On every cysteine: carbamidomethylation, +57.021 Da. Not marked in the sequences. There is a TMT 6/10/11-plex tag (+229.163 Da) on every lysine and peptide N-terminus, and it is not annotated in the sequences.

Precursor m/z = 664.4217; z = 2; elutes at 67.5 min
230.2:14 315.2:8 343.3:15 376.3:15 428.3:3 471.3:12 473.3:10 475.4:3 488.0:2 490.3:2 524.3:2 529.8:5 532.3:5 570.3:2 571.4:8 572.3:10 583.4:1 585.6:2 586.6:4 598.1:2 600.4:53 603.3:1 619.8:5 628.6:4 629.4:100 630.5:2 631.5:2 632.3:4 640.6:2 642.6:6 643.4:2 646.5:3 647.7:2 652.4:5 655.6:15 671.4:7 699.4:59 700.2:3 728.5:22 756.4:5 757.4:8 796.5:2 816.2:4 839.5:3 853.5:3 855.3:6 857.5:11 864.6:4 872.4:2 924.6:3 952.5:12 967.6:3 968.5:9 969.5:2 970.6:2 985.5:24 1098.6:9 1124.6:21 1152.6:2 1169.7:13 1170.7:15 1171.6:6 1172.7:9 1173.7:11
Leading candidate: IQEVPGVK, probability 99%
PTMs: only the fixed ones
Chemical formula: C55[13C]8H108N12[15N]2O16
Calculated mass: 1326.8277 Da
Matched intensity: 65%
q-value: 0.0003
Source protein: Glutathione S-transferase C-terminal domain-containing protein (GSTCD, Q8NEC7)
Position in protein: 322-329
Organism: Homo sapiens
Neutral mass: 1326.829 Da
Fragment annotation:
y4 629.4
b4 699.4
b3 600.4
y7 985.5
y5 728.5
y1 376.3
prec-18^2+ 655.6
b1 343.3
b2 471.3
b7 952.5
y6 857.5
a3 572.3
y7-17 968.5
a4 671.4
y3 532.3
b4 M+1 700.2
y2 475.4
b6 853.5
y6-18 839.5
a7 924.6
y7-18 967.6
y4 M+1 630.5
b5 796.5
y7-17 M+1 969.5
b3-17 583.4

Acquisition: Source species: Homo sapiens. Peptides were produced with trypsin as the protease. Data were collected with CID fragmentation on Orbitrap Fusion Lumos. Fragments were measured at unit resolution, so match them within 0.5 m/z.